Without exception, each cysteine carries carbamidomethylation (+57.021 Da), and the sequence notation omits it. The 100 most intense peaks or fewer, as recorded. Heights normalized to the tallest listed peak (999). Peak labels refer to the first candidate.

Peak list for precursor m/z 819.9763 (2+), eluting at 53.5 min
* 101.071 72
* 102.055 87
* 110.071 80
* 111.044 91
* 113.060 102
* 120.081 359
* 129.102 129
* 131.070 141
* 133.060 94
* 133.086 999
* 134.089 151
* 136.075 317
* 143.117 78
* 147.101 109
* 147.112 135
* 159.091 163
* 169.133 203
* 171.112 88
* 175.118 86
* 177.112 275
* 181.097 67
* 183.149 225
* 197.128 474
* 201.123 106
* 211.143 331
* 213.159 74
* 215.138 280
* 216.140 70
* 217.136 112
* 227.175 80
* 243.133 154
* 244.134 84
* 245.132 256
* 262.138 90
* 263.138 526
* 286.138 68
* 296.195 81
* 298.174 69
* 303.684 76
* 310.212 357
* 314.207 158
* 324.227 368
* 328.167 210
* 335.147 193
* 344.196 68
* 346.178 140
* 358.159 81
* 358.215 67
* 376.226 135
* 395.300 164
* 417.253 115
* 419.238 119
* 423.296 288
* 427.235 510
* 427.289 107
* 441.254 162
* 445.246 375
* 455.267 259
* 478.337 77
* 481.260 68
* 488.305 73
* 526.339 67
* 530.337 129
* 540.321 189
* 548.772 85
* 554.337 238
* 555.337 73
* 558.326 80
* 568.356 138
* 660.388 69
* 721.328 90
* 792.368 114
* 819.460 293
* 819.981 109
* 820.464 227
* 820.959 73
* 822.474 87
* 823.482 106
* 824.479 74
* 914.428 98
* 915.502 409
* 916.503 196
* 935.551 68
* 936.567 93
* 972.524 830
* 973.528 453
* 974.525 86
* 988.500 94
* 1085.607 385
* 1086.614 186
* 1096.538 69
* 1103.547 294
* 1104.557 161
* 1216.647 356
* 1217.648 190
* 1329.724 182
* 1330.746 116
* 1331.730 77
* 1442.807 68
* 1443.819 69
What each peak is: 175.12 y1, 419.24 y3, 660.39 y6, 915.50 y9, 972.52 y10, 1085.61 y11, 1216.65 y12, 1329.72 y13, 1442.81 y14, 197.13 b2, 310.21 b3, 423.30 b4, 554.34 b5, 169.13 a2, 395.30 a4, 526.34 a5, 324.23 internal PII, 358.22 internal IIM, 455.27 internal PIIM, 120.08 imm(F), 555.34 b5 isotope, 916.50 y9 isotope, 973.53 y10 isotope, 974.53 y10 2nd isotope, 1086.61 y11 isotope, 1217.65 y12 isotope, 1443.82 y14 isotope
Interpretation: VPIIMIGPGTGLAPFR [almost certain]
PTMs: none
Chemical formula: C77H127N19O18S
Calculated mass: 1637.9327 Da

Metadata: In terms of species, the sample is from Arabidopsis thaliana. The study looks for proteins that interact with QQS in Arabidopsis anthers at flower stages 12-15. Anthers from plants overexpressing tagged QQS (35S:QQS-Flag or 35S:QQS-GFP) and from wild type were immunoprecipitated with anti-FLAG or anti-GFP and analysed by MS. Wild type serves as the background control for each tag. Conditions of this sample: material: anthers; time: flower stage 12-15; genotype: QQS overexpression (35S:QQS-Flag); extract: anti-FLAG immunoprecipitation. The protease used was trypsin. Instrument used: LTQ. Fragmentation used: HCD.